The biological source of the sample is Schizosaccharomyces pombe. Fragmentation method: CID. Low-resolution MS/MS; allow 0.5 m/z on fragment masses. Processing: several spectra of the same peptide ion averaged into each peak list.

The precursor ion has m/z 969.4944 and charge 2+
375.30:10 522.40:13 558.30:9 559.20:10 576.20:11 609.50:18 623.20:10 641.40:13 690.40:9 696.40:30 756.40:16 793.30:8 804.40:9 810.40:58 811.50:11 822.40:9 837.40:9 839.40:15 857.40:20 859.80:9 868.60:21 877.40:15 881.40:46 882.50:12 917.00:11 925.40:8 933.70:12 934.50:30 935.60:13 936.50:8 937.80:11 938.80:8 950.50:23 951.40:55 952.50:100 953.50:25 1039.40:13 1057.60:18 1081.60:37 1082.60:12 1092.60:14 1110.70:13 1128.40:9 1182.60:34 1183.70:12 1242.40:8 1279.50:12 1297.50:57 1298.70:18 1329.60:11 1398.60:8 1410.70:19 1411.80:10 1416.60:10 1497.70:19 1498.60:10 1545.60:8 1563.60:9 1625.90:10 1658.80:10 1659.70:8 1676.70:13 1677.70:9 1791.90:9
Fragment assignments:
* 375.30 = y3
* 522.40 = y4
* 641.40 = b6
* 696.40 = y6
* 756.40 = b7
* 793.30 = y7-NH3
* 804.40 = y15-H2O++
* 810.40 = y7
* 811.50 = y7 13C
* 839.40 = b8-H2O
* 857.40 = b8
* 868.60 = y16-H2O++
* 877.40 = y16++
* 881.40 = y8
* 882.50 = y8 13C
* 950.50 = y9-H2O
* 951.40 = y9-NH3
* 952.50 = b9-H2O
* 1057.60 = b10
* 1081.60 = y10
* 1082.60 = y10 13C
* 1182.60 = y11
* 1183.70 = y11 13C
* 1297.50 = y12
* 1298.70 = y12 13C
* 1329.60 = b13
* 1398.60 = b14-H2O
* 1410.70 = y13
* 1411.80 = y13 13C
* 1416.60 = b14
* 1497.70 = y14
* 1498.60 = y14 13C
* 1545.60 = b15-H2O
* 1625.90 = y15
* 1658.80 = b16-H2O
* 1659.70 = b16-H2O 13C
* 1676.70 = b16
* 1677.70 = b16 13C
* 1791.90 = b17
Sequence: ALQQSLDTISANSSFIDK [99%]
Modifications: none
Matched intensity: 73%
Bonds covered: 15 of 17
From protein: Aminopeptidase 1 (ape1, Q9USX1)
Residues: 850-867
Protein's organism: Schizosaccharomyces pombe